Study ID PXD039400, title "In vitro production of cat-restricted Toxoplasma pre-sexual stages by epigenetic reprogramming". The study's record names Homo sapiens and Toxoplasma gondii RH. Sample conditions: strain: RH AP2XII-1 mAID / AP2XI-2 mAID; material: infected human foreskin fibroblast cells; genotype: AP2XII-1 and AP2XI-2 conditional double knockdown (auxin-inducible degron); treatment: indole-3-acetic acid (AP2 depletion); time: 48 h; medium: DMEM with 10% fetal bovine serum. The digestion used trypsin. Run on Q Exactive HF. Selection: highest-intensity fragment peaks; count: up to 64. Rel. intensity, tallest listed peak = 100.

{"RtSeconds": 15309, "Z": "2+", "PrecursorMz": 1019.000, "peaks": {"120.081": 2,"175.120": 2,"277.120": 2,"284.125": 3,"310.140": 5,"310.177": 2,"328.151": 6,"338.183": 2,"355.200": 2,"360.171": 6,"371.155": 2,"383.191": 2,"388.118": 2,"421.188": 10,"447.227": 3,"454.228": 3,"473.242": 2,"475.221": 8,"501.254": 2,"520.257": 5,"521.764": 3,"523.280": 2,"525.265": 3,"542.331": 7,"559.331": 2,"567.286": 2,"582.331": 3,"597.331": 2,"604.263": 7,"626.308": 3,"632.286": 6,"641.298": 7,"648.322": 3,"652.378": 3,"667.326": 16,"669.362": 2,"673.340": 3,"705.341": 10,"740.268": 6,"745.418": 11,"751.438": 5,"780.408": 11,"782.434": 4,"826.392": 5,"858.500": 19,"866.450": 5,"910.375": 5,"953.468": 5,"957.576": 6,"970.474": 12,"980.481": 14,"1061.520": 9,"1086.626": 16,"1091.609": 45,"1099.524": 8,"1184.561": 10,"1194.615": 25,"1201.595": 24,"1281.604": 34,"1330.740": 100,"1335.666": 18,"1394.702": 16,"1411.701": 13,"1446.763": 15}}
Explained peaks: 421.188 y4 | 520.257 y5 +V | 667.326 y6 +F | 780.408 y7 +I | 980.481 y9 +AE | 1194.615 y11 +TL | 120.081 imm. F
Shortlist: {"SGGASPDASLTLAEIFVGC(cam)GK": "90%"}
Mods: carbamidomethylation on C19 | Share of listed intensity explained: 14% | Backbone bonds with an ion: 6 of 20 | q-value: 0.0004 | Organism: Toxoplasma gondii | Neutral mass: 2035.985 Da